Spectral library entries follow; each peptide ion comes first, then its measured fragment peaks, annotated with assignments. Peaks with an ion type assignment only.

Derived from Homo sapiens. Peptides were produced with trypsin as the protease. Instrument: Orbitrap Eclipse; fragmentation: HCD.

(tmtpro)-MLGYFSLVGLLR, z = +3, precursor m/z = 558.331
120.080/87 immonium F
136.075/70 immonium Y
158.092/8 y_1-NH3+
173.128/11 internal-SL-CO
175.118/28 y_1+
201.123/6 internal-SL
217.097/8 internal-FS-H2O
235.107/6 internal-FS
270.181/12 internal-LVG
271.176/16 y_2-NH3+
288.202/6 y_2+
305.214/10 tag ion
401.286/6 y_3+
408.260/11 a_1+
436.255/40 b_1+
441.281/8 y_4-NH3+
458.308/62 y_4+
549.338/24 b_2+
606.360/100 b_3+
670.460/23 y_6+
741.428/36 a_4+
757.492/46 y_7+
769.423/62 b_4+
888.497/5 a_5+
904.559/18 y_8+
916.490/9 b_5+
985.512/21 b_6-H2O+
1003.523/9 b_6+
Probability correct: 0.99

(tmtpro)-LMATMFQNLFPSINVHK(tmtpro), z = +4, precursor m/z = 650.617
120.080/100 immonium F
276.134/15 internal-FQ
305.214/18 tag ion
390.303/11 a_1+
412.219/15 internal-PSIN
418.298/58 b_1+
451.320/53 y_1+
511.287/12 internal-PSINV
549.339/34 b_2+
549.833/22 y_7++
588.379/64 y_2+
620.376/42 b_3+
687.447/16 y_3+
703.413/43 b_4-H2O+
721.424/85 b_4+
801.489/18 y_4+
834.453/17 b_5-H2O+
852.464/43 b_5+
1098.658/21 y_7+
Probability correct: 0.99